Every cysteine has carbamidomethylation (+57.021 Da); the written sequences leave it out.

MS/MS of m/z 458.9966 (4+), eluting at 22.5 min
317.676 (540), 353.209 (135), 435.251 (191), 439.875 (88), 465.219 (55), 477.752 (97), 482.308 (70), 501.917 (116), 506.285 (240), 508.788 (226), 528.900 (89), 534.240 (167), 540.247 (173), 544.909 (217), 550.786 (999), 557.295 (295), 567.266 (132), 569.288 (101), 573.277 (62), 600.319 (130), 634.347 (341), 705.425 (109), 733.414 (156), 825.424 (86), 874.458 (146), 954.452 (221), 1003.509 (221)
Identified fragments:
ion	m/z
y8+	1003.509
y9++ +P	550.786
y10++ +V	600.319
b3+ +(fo)-LRH	435.251
b4+ +A	506.285
b5+ +Q	634.347
b5++	317.676
b6+ +V	733.414
Hits: {"(fo)-LRHAQVPEEARELEK": "40%"}
Neutral mass: 1831.957 Da

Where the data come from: The specimen is from Arabidopsis thaliana. In vivo substrate trapping of the chloroplast chaperone CLPC1 in Arabidopsis thaliana. Rosette leaf extracts from plants expressing STREPII-tagged CLPC1 wild type or a Walker B trap mutant were affinity purified and analysed by gel-slice LC-MS/MS to find enriched interactors. Experimental condition: material: rosette leaf, StrepTactin affinity eluate. The sample was digested using trypsin. MS instrument: Q Exactive.